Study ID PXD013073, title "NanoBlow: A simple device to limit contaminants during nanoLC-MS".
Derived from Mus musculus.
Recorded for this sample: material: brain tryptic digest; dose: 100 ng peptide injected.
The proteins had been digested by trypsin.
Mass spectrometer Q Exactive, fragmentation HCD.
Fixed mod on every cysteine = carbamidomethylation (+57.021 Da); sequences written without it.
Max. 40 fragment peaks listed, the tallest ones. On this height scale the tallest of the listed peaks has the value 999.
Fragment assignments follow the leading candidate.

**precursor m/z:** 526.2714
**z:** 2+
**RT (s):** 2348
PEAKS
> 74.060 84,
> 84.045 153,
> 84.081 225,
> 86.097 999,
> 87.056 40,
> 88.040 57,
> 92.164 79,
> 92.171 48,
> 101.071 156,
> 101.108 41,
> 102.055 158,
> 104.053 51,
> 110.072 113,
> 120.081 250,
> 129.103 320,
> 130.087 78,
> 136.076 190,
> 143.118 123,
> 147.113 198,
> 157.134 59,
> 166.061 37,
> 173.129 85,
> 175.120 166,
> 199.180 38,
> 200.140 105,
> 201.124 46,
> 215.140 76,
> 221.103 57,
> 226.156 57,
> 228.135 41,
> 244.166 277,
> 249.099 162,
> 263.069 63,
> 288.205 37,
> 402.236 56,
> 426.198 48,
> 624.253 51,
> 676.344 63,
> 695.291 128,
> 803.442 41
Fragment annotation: 84.045 (a1) | 84.081 (imm K-NH3) | 86.097 (imm L/I) | 87.056 (imm N) | 101.071 (imm Q) | 101.108 (imm K) | 110.072 (imm H) | 120.081 (imm F) | 129.103 (y1-H2O) | 130.087 (y1-NH3) | 147.113 (y1) | 221.103 (a2) | 226.156 (y2-H2O) | 244.166 (y2) | 249.099 (b2) | 624.253 (b5) | 695.291 (b6) | 803.442 (y7)
Likeliest peptide: [Gln->pyro-Glu]-QHFNNALPK (0.99)
Mods: cyclisation to pyroglutamate on the N-terminus | Elemental formula: C48H70N14O13 | Calculated monoisotopic mass: 1050.5247 Da | Explained intensity: 66% | Backbone bonds with an ion: 5 of 8 | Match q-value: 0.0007 | Precursor neutral mass: 1050.528 Da